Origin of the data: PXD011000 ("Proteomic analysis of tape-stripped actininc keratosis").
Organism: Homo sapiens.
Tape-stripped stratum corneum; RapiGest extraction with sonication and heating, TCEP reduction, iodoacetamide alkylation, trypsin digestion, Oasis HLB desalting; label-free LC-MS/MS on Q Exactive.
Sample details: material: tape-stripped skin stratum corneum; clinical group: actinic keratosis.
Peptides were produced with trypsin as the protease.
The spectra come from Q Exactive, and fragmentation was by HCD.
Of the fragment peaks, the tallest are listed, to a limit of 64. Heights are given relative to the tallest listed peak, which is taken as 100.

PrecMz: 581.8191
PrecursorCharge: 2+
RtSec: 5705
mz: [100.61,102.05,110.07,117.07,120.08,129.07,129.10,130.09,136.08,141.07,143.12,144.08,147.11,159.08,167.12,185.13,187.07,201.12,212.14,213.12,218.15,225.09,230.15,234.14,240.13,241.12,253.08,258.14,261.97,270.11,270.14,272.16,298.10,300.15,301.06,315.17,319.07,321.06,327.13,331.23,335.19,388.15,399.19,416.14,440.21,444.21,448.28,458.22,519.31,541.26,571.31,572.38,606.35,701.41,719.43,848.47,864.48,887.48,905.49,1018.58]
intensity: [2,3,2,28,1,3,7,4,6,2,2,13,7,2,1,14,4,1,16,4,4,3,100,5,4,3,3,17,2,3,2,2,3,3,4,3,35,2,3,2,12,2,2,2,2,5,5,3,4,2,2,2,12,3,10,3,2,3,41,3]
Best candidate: [Carbamidomethyl]-SLGEISALTSK, probability 80%
Neutral mass: 1161.624 Da
Peak labels: 102.05: Imm-E; 117.07: a1; 129.10: y1-H2O; 130.09: y1-NH3; 141.07: internal SA-H2O; 147.11: y1; 159.08: internal SA; 185.13: internal AL; 187.07: internal GE; 201.12: internal IS; 230.15: a2; 234.14: y2; 240.13: b2-H2O; 258.14: b2; 272.16: internal ISA; 300.15: internal LGE; 315.17: b3; 335.19: y3; 444.21: b4; 448.28: y4; 519.31: y5; 606.35: y6; 701.41: y7-H2O; 719.43: y7; 848.47: y8; 887.48: y9-H2O; 905.49: y9; 1018.58: y10